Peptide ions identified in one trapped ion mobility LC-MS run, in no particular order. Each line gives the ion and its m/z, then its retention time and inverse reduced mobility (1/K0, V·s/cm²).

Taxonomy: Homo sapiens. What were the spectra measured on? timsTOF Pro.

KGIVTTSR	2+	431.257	1.9	0.789
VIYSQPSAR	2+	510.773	24.6	0.865
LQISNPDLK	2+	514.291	40.6	0.875
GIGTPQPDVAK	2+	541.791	4.0	0.854
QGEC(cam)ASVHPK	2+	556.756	1.3	0.868
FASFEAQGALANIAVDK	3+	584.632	71.4	0.898
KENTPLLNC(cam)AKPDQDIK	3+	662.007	34.6	0.880
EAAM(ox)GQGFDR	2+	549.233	18.7	0.852
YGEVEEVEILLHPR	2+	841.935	73.2	1.144
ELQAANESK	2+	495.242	7.1	0.817
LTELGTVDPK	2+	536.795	37.9	0.883
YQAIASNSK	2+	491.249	14.8	0.844
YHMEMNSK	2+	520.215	16.0	0.846
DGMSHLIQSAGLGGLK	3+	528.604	65.4	0.830
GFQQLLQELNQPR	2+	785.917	79.4	1.048
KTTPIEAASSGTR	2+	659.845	18.8	0.939
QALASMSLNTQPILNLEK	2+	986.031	78.2	1.192
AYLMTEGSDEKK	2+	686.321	24.6	0.979
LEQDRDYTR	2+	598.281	15.0	0.912
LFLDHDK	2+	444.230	28.6	0.810
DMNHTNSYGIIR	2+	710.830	36.5	0.988
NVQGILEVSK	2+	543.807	44.5	0.873
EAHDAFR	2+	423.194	1.2	0.790
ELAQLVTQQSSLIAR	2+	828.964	66.1	1.094
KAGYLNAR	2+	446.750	5.4	0.811
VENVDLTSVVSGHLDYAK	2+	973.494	67.1	1.194
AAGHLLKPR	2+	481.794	3.9	0.877